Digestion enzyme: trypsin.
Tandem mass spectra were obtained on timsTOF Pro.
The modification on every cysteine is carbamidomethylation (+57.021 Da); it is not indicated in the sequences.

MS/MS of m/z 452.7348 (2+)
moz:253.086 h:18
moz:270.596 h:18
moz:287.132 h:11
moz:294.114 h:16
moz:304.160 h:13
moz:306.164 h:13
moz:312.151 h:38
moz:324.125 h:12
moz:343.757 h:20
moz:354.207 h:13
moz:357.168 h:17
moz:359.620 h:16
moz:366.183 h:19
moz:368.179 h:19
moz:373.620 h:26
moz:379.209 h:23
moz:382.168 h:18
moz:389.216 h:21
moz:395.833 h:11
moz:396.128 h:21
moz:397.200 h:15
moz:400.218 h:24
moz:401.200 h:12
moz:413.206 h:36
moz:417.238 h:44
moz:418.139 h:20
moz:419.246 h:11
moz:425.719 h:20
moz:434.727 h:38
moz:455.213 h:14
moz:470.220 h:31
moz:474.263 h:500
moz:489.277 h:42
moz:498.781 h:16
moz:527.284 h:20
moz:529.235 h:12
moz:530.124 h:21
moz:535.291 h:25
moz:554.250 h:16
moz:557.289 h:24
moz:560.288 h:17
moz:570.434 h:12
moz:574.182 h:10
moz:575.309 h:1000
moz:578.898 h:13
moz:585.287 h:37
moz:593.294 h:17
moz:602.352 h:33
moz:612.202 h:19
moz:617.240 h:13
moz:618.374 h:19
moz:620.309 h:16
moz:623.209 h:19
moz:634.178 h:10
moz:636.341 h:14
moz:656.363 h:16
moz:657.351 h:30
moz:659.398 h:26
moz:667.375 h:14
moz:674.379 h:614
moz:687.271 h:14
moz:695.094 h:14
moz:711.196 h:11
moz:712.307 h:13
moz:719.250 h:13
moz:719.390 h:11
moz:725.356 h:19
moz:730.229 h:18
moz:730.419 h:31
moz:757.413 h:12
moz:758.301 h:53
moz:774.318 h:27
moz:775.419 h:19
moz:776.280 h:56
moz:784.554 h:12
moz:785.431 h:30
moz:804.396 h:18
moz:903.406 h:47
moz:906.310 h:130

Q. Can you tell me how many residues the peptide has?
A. 8 residues long.

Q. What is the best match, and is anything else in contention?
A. ETVTGLER
Confidence: 99%

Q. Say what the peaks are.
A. 304.160 = y2, 417.238 = y3, 474.263 = y4, 575.309 = y5, 674.379 = y6, 775.419 = y7, 287.132 = y2-17, 400.218 = y3-17, 557.289 = y5-18, 656.363 = y6-18, 657.351 = y6-17, 757.413 = y7-18, 379.209 = y7-18(2+), 312.151 = b3-18, 413.206 = b4-18, 470.220 = b5-18, 401.200 = int. TGLE

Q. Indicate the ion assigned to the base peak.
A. Peak at m/z 575.309, assigned y5: the last 5 residues (TGLER), charge 1+.